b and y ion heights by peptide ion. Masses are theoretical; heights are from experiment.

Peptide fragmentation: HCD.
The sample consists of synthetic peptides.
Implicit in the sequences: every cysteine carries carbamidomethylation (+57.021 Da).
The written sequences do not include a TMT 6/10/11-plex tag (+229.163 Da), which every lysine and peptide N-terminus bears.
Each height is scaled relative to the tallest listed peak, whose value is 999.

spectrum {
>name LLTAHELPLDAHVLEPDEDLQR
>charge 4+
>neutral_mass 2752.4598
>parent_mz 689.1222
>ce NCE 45
#Peak m/z  Relative  label
175.12  255  y1+
303.18  59  y2+
343.25  215  b1+
383.24  450  b5++
416.26  411  y3+
447.77  823  b6++
456.34  235  b2+
504.31  274  b7++
531.29  98  y4+
552.83  59  b8++
557.39  509  b3+
609.38  20  b9++
628.42  999  b4+
660.33  274  y5+
666.89  157  b10++
702.41  39  b11++
765.48  137  b5+
775.36  78  y6+
872.41  411  y7+
894.52  235  b6+
1001.45  78  y8+
1007.61  157  b7+
1114.54  196  y9+
1213.61  78  y10+
1350.66  20  y11+
}

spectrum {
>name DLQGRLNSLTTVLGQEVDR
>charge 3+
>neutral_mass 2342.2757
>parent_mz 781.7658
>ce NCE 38
#Peak m/z  Relative  label
175.12  999  y1+
290.15  70  y2+
345.20  400  b1+
389.21  210  y3+
400.23  80  b5++
458.28  160  b2+
513.80  60  b7++
518.26  40  y4+
557.31  70  b8++
586.34  210  b3+
613.86  60  b9++
643.36  100  b4+
664.38  100  b10++
703.34  240  y6+
714.90  170  b11++
764.44  120  b12++
816.42  240  y7+
913.52  40  b15++
915.49  100  y8+
1016.54  120  y9+
1117.58  140  y10+
1230.67  40  y11+
1317.70  50  y12+
1431.74  40  y13+
1544.83  60  y14+
}

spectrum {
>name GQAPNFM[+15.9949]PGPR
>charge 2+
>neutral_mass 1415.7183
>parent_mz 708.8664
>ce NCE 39
#Peak m/z  Relative  label
175.12  120  y1+
272.17  110  y2+
287.19  390  b1+
329.19  40  y3+
415.25  909  b2+
426.25  629  y4+
486.29  999  b3+
573.28  10  y5+
583.34  30  b4+
697.38  460  b5+
844.45  400  b6+
931.45  50  y8+
991.49  60  b7+
1002.48  20  y9+
}

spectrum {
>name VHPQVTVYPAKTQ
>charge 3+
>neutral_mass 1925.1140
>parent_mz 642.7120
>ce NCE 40
#Peak m/z  Relative  label
147.08  30  y1+
233.65  30  b2++
248.12  30  y2+
282.18  50  b3++
329.24  300  b1+
346.21  829  b4++
387.24  180  y5++
395.74  250  b5++
446.27  140  b6++
466.30  999  b2+
468.77  20  y6++
495.80  20  b7++
563.35  20  b3+
605.38  120  y3+
676.42  120  y4+
691.41  80  b4+
773.47  589  y5+
790.48  50  b5+
891.52  40  b6+
936.54  140  y6+
990.59  30  b7+
1035.60  30  y7+
1136.65  30  y8+
1235.72  10  y9+
}

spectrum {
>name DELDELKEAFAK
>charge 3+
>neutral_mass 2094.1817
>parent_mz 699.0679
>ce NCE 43
#Peak m/z  Relative  label
345.20  769  b1+
376.28  619  y1+
447.31  500  y2+
474.24  629  b2+
576.36  140  y6++
587.32  240  b3+
594.38  420  y3+
632.91  160  y7++
651.37  180  b7++
665.42  480  y4+
697.43  280  y8++
702.35  999  b4+
715.89  310  b8++
751.41  230  b9++
754.94  70  y9++
794.46  310  y5+
811.48  150  y10++
824.95  180  b10++
831.39  509  b5+
860.46  70  b11++
876.00  70  y11++
944.48  220  b6+
1151.72  30  y6+
}

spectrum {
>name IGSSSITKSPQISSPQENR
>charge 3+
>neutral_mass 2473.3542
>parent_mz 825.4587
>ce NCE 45
#Peak m/z  Relative  label
175.12  999  y1+
289.16  909  y2+
343.25  659  b1+
400.28  370  b2+
418.20  130  y3+
487.31  350  b3+
546.26  70  y4+
574.34  440  b4+
616.88  360  b8++
643.32  649  y5+
660.40  320  b9++
661.37  899  b5+
730.35  270  y6+
772.96  300  b11++
774.46  430  b6+
817.38  480  y7+
829.50  60  b12++
873.01  50  b13++
875.50  290  b7+
930.46  250  y8+
1058.52  110  y9+
1155.58  729  y10+
1242.61  290  y11+
1700.91  40  y13+
}

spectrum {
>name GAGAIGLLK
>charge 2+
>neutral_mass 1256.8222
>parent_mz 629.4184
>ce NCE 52
#Peak m/z  Relative  label
287.19  440  b1+
330.24  360  y4++
358.23  340  b2+
376.28  350  y1+
415.25  939  b3+
486.29  999  b4+
489.36  160  y2+
599.37  280  b5+
602.44  30  y3+
656.39  480  b6+
659.47  100  y4+
769.48  60  b7+
}

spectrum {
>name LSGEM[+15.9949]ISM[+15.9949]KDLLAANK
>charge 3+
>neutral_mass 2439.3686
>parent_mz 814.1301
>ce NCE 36
#Peak m/z  Relative  label
343.25  773  b1+
376.28  565  y1+
430.29  302  b2+
487.31  132  b3+
490.32  509  y2+
561.36  735  y3+
616.35  471  b4+
632.39  999  y4+
665.93  264  y8++
739.44  94  y9++
745.48  509  y5+
763.39  113  b5+
782.96  132  y10++
791.91  207  b10++
839.50  94  y11++
848.46  151  b11++
858.56  905  y6+
905.00  94  b12++
940.52  75  b13++
963.50  75  b7+
973.59  302  y7+
976.04  19  b14++
977.54  57  y13++
1006.05  19  y14++
1033.06  75  b15++
1330.85  38  y8+
1467.80  38  b9+
}

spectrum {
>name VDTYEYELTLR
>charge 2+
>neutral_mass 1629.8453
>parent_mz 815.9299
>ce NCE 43
#Peak m/z  Relative  label
175.12  999  y1+
288.20  150  y2+
329.24  340  b1+
389.25  90  y3+
444.27  949  b2+
502.33  220  y4+
545.31  579  b3+
631.38  30  y5+
708.38  430  b4+
794.44  130  y6+
837.42  839  b5+
923.48  30  y7+
1000.48  170  b6+
1086.55  30  y8+
1129.53  90  b7+
1187.59  70  y9+
1302.62  20  y10+
}

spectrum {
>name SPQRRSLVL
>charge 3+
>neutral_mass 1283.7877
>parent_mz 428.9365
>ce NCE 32
#Peak m/z  Relative  label
132.10  999  y1+
231.17  263  y2+
317.20  368  b1+
349.71  105  b4++
427.76  158  b5++
431.29  158  y4+
471.28  53  b6++
484.80  368  y8++
527.82  263  b7++
577.35  158  b8++
587.39  158  y5+
}

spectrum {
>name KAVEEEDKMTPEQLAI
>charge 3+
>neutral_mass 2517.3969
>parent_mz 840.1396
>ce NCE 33
#Peak m/z  Relative  label
132.10  185  y1+
203.14  296  y2+
329.74  74  b2++
379.27  148  b3++
443.79  148  b4++
444.28  74  y4+
508.31  111  b5++
572.83  74  b6++
573.32  37  y5+
587.43  37  b1+
630.35  296  b7++
670.38  111  y6+
808.98  259  b8++
874.50  333  b9++
886.58  37  b4+
925.02  999  b10++
1038.07  518  b12++
1102.10  740  b13++
1144.66  74  b6+
1158.64  111  b14++
1194.16  37  b15++
1259.72  111  y9+
}

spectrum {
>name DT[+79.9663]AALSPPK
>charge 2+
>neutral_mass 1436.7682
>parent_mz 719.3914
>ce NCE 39
#Peak m/z  Relative  label
345.20  330  b1+
376.28  589  y1+
473.33  360  y2+
526.21  80  b2+
570.38  999  y3+
597.25  50  b3+
657.41  400  y4+
668.29  130  b4+
781.37  30  b5+
841.53  90  y6+
912.57  80  y7+
}

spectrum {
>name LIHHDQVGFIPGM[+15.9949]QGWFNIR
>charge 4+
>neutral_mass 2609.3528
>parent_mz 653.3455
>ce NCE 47
#Peak m/z  Relative  label
175.12  330  y1+
288.20  90  y2+
343.25  410  b1+
365.73  150  b4++
402.25  120  y3+
423.25  999  b5++
456.34  549  b2+
487.27  739  b6++
515.29  30  b12+++
536.81  150  b7++
549.31  290  y4+
565.32  440  b8++
593.40  709  b3+
638.85  80  b9++
730.46  60  b4+
735.39  80  y5+
792.42  170  y6+
845.48  110  b5+
920.47  80  y7+
973.54  20  b6+
}

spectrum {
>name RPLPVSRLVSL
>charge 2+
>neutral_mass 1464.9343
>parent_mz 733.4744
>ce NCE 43
#Peak m/z  Relative  label
132.10  145  y1+
219.13  348  y2+
318.20  29  y3+
386.27  999  b1+
396.77  130  b5++
431.29  14  y4+
435.77  14  y8++
483.32  58  b2+
518.33  463  b7++
574.88  58  b8++
587.39  58  y5+
596.41  87  b3+
624.41  87  b9++
667.93  101  b10++
674.42  72  y6+
693.46  14  b4+
792.53  58  b5+
870.54  261  y8+
879.56  101  b6+
983.62  58  y9+
1080.68  970  y10+
}